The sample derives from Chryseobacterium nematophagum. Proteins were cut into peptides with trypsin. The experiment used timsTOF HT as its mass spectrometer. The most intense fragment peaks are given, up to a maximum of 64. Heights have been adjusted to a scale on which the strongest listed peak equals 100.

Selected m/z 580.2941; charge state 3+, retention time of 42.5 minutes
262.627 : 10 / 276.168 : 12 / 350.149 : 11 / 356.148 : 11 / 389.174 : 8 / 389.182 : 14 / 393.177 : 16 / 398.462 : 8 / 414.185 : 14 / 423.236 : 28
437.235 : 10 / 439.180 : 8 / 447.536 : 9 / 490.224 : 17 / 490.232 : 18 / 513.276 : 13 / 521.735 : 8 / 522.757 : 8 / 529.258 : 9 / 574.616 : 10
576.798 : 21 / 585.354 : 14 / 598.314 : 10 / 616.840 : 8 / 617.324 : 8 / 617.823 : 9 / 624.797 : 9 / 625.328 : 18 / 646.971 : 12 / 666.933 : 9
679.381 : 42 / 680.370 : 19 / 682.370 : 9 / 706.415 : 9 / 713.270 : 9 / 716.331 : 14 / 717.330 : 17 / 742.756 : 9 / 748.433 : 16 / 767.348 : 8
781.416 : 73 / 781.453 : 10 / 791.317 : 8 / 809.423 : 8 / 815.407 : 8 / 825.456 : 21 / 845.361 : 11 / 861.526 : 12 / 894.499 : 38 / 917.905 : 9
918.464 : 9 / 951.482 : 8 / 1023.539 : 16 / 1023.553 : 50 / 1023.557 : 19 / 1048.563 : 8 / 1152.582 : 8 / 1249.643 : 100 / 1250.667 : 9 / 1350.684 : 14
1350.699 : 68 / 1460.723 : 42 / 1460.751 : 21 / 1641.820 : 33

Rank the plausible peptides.
PYQTPEEITEKFTR
Estimated confidence: 99%

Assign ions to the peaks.
276.168 = y2, 356.148 = internal-PEE, 389.182 = b3, 393.177 = internal-YQT, 423.236 = y3, 490.232 = b4, 574.616 = prec-NH3^3, 576.798 = y9^2, 625.328 = y10^2, 680.370 = y5, 716.331 = b6, 781.416 = y6, 845.361 = b7, 894.499 = y7, 1023.553 = y8, 1152.582 = y9, 1249.643 = y10, 1350.684 = y11, 1460.751 = y12-H2O, 1641.820 = y13